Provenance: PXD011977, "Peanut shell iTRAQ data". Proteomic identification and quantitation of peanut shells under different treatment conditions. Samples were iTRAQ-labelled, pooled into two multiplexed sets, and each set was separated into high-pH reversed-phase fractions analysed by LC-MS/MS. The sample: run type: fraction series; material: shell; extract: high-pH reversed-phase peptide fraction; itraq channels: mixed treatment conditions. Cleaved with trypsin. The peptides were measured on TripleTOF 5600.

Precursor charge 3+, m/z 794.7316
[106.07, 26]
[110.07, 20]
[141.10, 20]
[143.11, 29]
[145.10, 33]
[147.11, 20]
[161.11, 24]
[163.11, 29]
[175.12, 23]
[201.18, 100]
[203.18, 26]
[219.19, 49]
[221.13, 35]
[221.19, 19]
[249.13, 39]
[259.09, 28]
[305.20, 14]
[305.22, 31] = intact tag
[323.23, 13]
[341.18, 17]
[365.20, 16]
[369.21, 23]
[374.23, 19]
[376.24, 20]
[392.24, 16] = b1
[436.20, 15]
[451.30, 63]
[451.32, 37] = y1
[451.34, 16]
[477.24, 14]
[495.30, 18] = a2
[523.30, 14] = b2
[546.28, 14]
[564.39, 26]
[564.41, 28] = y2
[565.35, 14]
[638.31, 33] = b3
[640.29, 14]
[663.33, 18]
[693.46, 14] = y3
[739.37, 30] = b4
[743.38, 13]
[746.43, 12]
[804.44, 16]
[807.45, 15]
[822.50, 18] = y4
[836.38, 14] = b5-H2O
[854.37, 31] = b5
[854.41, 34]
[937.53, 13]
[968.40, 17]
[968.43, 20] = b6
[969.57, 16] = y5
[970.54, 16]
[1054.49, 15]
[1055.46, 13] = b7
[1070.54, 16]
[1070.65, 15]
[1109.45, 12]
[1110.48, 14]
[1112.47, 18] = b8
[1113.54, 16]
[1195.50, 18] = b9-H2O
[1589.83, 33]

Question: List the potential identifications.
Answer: [iTRAQ8plex]-SMDTDNSGTVTFEELK[iTRAQ8plex] (confidence 0.99)

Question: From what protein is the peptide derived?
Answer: non-specific serine/threonine protein kinase (Ahy_A05g024677, A0A445D743), residues 382 to 397.

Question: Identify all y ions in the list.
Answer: y1, y2, y3, y4 and y5.